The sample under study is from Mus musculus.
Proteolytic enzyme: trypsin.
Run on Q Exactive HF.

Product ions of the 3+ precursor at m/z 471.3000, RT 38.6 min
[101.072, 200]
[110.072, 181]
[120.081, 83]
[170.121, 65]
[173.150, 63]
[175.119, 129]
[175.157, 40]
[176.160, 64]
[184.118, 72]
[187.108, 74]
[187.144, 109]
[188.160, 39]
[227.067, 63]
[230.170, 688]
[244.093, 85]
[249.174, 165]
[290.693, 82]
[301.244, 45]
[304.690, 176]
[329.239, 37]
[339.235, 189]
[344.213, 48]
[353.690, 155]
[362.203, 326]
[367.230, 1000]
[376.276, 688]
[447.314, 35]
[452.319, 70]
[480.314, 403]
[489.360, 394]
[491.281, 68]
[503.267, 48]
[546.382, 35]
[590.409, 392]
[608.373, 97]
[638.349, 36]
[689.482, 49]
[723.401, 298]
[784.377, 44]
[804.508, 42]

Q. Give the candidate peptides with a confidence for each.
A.
* (+229.16)-HLQDVTLK(+229.16) [highly likely]

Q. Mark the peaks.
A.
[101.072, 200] imm. Q
[110.072, 181] imm. H
[120.081, 83] n/a
[170.121, 65] n/a
[173.150, 63] n/a
[175.119, 129] n/a
[175.157, 40] n/a
[176.160, 64] n/a
[184.118, 72] b1 2+
[187.108, 74] n/a
[187.144, 109] n/a
[188.160, 39] n/a
[227.067, 63] n/a
[230.170, 688] intact tag
[244.093, 85] internal-QD
[249.174, 165] n/a
[290.693, 82] n/a
[301.244, 45] n/a
[304.690, 176] b3 2+
[329.239, 37] n/a
[339.235, 189] a1
[344.213, 48] n/a
[353.690, 155] b4-NH3 2+
[362.203, 326] b4 2+
[367.230, 1000] b1
[376.276, 688] y1
[447.314, 35] n/a
[452.319, 70] a2
[480.314, 403] b2
[489.360, 394] y2
[491.281, 68] n/a
[503.267, 48] n/a
[546.382, 35] n/a
[590.409, 392] y3
[608.373, 97] b3
[638.349, 36] n/a
[689.482, 49] y4
[723.401, 298] b4
[784.377, 44] n/a
[804.508, 42] y5

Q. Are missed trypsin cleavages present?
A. No, none.